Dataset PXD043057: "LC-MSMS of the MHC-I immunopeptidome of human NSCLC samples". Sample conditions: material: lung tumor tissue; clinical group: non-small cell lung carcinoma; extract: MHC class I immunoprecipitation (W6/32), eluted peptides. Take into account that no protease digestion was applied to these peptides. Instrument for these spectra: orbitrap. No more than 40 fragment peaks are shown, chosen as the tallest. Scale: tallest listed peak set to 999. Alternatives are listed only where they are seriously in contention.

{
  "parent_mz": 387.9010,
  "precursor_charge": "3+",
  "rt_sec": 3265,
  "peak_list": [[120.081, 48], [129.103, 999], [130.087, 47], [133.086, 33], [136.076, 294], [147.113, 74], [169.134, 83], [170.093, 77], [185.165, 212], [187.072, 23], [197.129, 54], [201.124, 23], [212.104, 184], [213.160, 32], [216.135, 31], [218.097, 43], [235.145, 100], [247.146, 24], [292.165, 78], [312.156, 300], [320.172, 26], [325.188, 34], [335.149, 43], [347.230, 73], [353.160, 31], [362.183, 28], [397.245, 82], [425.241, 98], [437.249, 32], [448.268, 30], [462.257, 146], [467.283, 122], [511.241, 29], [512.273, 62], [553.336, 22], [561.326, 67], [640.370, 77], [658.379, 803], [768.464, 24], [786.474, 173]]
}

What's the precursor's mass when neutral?
From (m/z − 1.00728) × 3 we get 1160.681 Da.

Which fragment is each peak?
{"y1+ +K": 147.113, "y3+ +LS": 347.230, "y4+ +D": 462.257, "y5+ +V": 561.326, "y6+ +P": 658.379, "y7+ +K": 786.474, "b2+ +IV": 213.160, "y1-H2O+": 129.103, "y1-NH3+": 130.087, "y2-H2O+": 216.135, "y6-H2O+": 640.370, "y7-H2O+": 768.464, "a2+": 185.165, "int. PV-CO": 169.134, "int. PV": 197.129, "int. LS": 201.124, "int. YK": 292.165, "int. PVD": 312.156, "int. PVDL": 425.241, "int. PVDLS": 512.273, "imm(Y)": 136.076}

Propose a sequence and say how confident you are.
IVYKPVDLSK
Certainty: confident

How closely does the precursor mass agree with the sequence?
The computed m/z is 387.9008; the error is therefore +0.6 ppm.

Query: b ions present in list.
b2.

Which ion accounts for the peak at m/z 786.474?
The peak at m/z 786.474 comes from y7+, that is, the last 7 residues (KPVDLSK), charge 1+.

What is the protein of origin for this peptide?
Microtubule-associated protein tau (MAPT, P10636), residues 625 to 634.